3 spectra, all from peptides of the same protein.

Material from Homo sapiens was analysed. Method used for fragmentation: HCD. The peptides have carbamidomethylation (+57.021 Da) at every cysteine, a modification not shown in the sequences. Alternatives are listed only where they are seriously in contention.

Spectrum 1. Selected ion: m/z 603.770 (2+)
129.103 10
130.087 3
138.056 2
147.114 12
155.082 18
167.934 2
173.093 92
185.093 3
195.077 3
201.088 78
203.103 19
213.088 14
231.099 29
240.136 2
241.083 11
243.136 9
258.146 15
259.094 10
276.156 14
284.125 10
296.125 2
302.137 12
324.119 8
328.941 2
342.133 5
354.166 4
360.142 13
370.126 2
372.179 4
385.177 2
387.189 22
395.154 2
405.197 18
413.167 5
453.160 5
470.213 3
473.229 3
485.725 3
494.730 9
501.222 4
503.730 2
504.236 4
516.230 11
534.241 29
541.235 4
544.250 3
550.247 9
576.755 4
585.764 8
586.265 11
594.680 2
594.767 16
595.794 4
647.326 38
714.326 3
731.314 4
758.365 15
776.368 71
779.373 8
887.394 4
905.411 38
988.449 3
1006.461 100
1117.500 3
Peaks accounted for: 147.11 [y1], 276.16 [y2], 405.20 [y3], 534.24 [y4], 647.33 [y5], 776.37 [y6], 905.41 [y7], 1006.46 [y8], 503.73 [y8++], 201.09 [b2], 302.14 [b3], 129.10 [y1-H2O], 130.09 [y1-NH3], 258.15 [y2-H2O], 387.19 [y3-H2O], 516.23 [y4-H2O], 758.37 [y6-H2O], 887.39 [y7-H2O], 988.45 [y8-H2O], 494.73 [y8-H2O++], 1117.50 [y9-H2O], 284.13 [b3-H2O], 413.17 [b4-H2O], 173.09 [a2], 594.77 [prec-H2O++], 203.10 [int. ET-CO], 213.09 [int. ET-H2O], 231.10 [int. ET], 241.08 [int. EE-H2O], 243.14 [int. EL], 259.09 [int. EE], 342.13 [int. ETE-H2O], 354.17 [int. EEL-H2O], 360.14 [int. ETE], 372.18 [int. EEL], 501.22 [int. EELE]
ID: AETEELEEEK, probability 90%

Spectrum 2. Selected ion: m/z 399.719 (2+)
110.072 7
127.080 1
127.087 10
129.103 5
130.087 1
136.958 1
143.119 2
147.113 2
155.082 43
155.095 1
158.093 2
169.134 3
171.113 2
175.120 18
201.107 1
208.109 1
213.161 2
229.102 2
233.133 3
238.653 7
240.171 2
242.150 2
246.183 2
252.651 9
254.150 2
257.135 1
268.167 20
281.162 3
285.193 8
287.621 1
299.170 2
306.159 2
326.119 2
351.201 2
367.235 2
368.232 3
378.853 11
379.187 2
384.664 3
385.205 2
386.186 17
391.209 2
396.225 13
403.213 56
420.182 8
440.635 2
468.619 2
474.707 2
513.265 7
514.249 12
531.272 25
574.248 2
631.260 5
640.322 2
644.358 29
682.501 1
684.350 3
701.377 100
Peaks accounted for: 175.12 [y1], 306.16 [y2], 403.21 [y3], 531.27 [y4], 644.36 [y5], 701.38 [y6], 155.08 [b2], 268.17 [b3], 396.23 [b4], 158.09 [y1-NH3], 385.21 [y3-H2O], 386.19 [y3-NH3], 513.27 [y4-H2O], 514.25 [y4-NH3], 684.35 [y6-NH3], 127.09 [a2], 240.17 [a3], 368.23 [a4], 391.21 [prec-NH3++], 143.12 [int. GL-CO], 171.11 [int. GL], 201.11 [int. PM-CO], 229.10 [int. PM], 242.15 [int. LQ], 299.17 [int. GLQ]
ID: PGLQPMR, probability 99%

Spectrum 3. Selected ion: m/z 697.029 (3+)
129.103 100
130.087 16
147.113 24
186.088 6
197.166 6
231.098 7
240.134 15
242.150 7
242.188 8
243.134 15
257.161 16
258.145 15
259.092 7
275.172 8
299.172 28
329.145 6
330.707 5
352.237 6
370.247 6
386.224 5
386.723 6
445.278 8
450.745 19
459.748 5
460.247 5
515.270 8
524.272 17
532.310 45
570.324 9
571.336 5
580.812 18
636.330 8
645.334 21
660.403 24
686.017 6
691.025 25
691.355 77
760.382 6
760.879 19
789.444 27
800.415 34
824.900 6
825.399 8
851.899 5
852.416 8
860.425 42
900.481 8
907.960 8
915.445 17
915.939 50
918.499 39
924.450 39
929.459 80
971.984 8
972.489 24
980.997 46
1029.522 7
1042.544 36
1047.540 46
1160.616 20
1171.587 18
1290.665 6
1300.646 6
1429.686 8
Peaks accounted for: 147.11 [y1], 275.17 [y2], 445.28 [y4], 532.31 [y5], 660.40 [y6], 330.71 [y6++], 789.44 [y7], 918.50 [y8], 459.75 [y8++], 1047.54 [y9], 524.27 [y9++], 1160.62 [y10], 580.81 [y10++], 645.33 [y11++], 760.38 [y13++], 824.90 [y14++], 860.43 [y15++], 924.45 [y16++], 981.00 [y17++], 242.19 [b2], 370.25 [b3], 570.32 [b5], 800.42 [b7], 929.46 [b8], 1042.54 [b9], 1171.59 [b10], 1300.65 [b11], 1429.69 [b12], 907.96 [b16++], 971.98 [b17++], 129.10 [y1-H2O], 130.09 [y1-NH3], 257.16 [y2-H2O], 258.15 [y2-NH3], 386.22 [y7-H2O++], 900.48 [y8-H2O], 450.75 [y8-H2O++], 1029.52 [y9-H2O], 515.27 [y9-H2O++], 636.33 [y11-H2O++], 851.90 [y15-NH3++], 915.45 [y16-H2O++], 915.94 [y16-NH3++], 972.49 [y17-NH3++], 352.24 [b3-H2O], 691.03 [prec-H2O+++], 691.36 [prec-NH3+++], 231.10 [int. ET], 242.15 [int. LQ], 243.13 [int. EL], 259.09 [int. EE], 299.17 [int. GLQ], 329.15 [int. QAE], 460.25 [y8++ isotope], 825.40 [y14++ isotope]
ID: KLQAETEELEEEKSGLQK, probability 99%

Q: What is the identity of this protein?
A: Fos-related antigen 2 (FOSL2, P15408).

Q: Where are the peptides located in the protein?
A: KLQAETEELEEEKSGLQK (151-168), AETEELEEEK (154-163), PGLQPMR (204-210).

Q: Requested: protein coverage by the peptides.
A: 8%, that is 25 of 326 residues.